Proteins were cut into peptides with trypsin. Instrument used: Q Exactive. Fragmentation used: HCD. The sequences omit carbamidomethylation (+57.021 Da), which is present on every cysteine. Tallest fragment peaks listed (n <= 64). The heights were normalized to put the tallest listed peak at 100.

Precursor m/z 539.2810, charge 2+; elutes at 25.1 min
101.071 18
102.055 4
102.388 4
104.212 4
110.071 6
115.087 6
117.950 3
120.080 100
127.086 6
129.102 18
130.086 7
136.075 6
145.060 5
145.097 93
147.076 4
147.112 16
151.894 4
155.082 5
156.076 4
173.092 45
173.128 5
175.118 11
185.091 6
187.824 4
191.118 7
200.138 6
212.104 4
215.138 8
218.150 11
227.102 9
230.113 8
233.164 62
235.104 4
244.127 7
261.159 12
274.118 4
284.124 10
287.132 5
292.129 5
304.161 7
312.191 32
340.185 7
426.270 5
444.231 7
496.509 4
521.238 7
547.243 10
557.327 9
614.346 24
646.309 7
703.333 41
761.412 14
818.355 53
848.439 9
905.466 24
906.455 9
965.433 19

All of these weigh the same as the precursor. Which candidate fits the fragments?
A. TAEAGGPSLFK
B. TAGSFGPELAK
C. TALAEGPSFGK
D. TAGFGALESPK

Candidate B. Matched fragment ions of the b and y series: 3 for A, 10 for B, 3 for C and 5 for D.

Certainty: 99%
Fragment assignments:
ion	m/z
immonium E	102.055
immonium F	120.080
y1-H2O	129.102
y1-NH3	130.086
internal GS	145.060
a2	145.097
y1	147.112
b2-H2O	155.082
b2	173.092
y2-H2O	200.138
b3-H2O	212.104
y2	218.150
internal PE	227.102
b3	230.113
internal GSF-H2O	274.118
internal GPE	284.124
internal GSF	292.129
internal PEL	340.185
y9-H2O(2+)	444.231
b6	521.238
y5	557.327
y6	614.346
y7	761.412
y8	848.439
y9	905.466